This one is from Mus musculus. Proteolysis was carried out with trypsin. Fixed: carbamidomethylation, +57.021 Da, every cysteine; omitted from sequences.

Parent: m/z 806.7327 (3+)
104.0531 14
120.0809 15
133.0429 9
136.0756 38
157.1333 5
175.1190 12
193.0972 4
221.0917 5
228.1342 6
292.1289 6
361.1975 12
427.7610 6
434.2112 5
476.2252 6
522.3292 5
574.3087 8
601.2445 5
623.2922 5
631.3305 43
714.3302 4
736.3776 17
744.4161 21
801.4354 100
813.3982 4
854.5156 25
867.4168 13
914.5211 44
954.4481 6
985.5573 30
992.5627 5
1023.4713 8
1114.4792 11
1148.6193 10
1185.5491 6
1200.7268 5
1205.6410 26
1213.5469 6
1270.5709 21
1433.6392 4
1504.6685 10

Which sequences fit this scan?
GRFDFLMSCVGYAIGLGNVWR
Assignment confidence: confident

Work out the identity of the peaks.
y1 175.12 | y4 574.31 | y5 631.33 | y6 744.42 | y7 801.44 | y8 914.52 | y9 985.56 | y10 1148.62 | y11 1205.64 | b3 361.20 | b4 476.23 | b5 623.29 | b6 736.38 | b7 867.42 | b7(2+) 434.21 | b8 954.45 | b9 1114.48 | b10 1213.55 | b11 1270.57 | b12 1433.64 | b13 1504.67 | a10 1185.55 | GY-28 internal 193.10 | GY internal 221.09 | GLG internal 228.13 | GYA internal 292.13 | M immonium 104.05 | F immonium 120.08 | C(cam) immonium 133.04 | Y immonium 136.08

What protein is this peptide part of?
Sodium- and chloride-dependent GABA transporter 1 (Slc6a1, P31648), residues 49 to 69 (shared; other genes: 1).